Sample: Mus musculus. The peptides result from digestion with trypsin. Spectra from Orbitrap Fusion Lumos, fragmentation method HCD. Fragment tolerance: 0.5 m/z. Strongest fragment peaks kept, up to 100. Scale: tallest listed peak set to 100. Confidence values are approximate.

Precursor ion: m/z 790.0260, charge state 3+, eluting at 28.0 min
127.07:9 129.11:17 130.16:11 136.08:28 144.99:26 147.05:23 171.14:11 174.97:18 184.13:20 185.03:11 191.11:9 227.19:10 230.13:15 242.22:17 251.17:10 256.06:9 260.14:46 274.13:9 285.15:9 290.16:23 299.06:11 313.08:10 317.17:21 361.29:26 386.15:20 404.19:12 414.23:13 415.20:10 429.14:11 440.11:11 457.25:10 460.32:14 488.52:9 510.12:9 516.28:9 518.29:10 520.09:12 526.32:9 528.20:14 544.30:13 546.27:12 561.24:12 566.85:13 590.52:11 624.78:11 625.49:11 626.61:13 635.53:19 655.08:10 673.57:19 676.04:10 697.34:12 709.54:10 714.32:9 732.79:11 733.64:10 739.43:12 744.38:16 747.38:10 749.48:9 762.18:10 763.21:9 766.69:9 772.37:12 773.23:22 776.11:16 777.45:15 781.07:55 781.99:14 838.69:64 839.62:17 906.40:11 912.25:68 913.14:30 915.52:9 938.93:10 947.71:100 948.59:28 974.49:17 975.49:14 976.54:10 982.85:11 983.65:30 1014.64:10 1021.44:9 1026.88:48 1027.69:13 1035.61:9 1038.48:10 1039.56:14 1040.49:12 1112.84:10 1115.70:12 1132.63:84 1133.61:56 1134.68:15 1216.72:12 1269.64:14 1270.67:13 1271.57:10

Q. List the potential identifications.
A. GSGDSAAFTSMSHPEESTEVTLK 0.99

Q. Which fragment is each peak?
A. 127.07 = b2-H2O | 129.11 = y1-H2O | 144.99 = b2 | 147.05 = y1 | 242.22 = y2-H2O | 260.14 = y2 | 299.06 = b4-H2O | 317.17 = b4 | 361.29 = y3 | 386.15 = b5-H2O | 404.19 = b5 | 460.32 = y4 | 528.20 = b7-H2O | 546.27 = b7 | 635.53 = y11^2 | 744.38 = y13^2 | 777.45 = y7 | 838.69 = y15^2 | 906.40 = y8 | 912.25 = y16^2 | 947.71 = y17^2 | 1026.88 = y19^2 | 1035.61 = y9 | 1112.84 = y21^2 | 1132.63 = y10 | 1133.61 = y10 iso1 | 1269.64 = y11 | 1270.67 = y11 iso1

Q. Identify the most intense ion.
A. That peak, m/z 947.71, is y17^2: the last 17 residues (AFTSMSHPEESTEVTLK), charge 2+.